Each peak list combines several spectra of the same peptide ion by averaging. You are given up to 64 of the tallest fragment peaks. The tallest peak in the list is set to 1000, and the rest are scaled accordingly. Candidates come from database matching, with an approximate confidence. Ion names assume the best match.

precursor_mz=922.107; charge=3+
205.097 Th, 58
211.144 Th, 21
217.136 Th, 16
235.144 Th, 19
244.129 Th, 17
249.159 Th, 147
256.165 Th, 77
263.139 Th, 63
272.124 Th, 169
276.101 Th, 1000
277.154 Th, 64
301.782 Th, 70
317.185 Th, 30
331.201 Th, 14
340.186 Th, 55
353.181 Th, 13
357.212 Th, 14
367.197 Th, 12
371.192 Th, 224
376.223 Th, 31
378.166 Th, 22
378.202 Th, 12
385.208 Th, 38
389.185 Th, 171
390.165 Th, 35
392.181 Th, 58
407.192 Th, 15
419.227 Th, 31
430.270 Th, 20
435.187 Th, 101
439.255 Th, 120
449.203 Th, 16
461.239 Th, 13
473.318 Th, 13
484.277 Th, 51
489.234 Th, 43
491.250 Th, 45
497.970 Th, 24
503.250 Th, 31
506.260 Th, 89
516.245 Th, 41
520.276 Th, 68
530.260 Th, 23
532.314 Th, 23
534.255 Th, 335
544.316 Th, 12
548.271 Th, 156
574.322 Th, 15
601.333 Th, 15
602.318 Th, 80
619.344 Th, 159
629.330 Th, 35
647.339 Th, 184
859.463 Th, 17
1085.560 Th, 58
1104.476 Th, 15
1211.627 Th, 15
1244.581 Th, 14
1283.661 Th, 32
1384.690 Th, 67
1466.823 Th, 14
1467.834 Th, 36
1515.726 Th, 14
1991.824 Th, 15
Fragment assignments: 473.318 is y4 | 859.463 is y8 | 1085.560 is y10 +PE | 1384.690 is y13 +PAM | 1515.726 is y14 +M | 1244.581 is y22(2+) | 277.154 is b2 +YI | 378.202 is b3 +T | 461.239 is b4-H2O | 574.322 is b5-H2O | 249.159 is a2
Peptide candidates:
* YITTLNENYHMPAMPEGAEEGIRK (confidence 90%)
Modifications: none | Elemental formula: C120H186N32O39S2 | Backbone bonds with an ion: 7 of 23 | Source protein: Pyruvate dehydrogenase E1 component (aceE, P0AFG8) | Species: Escherichia coli | Order not fixed by the main ion series: Y1-I2, T4-H10, P12-M14, P15-E16, G17-E20, G21-K24

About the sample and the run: The sample was prepared from Escherichia coli. Fragmentation used: HCD.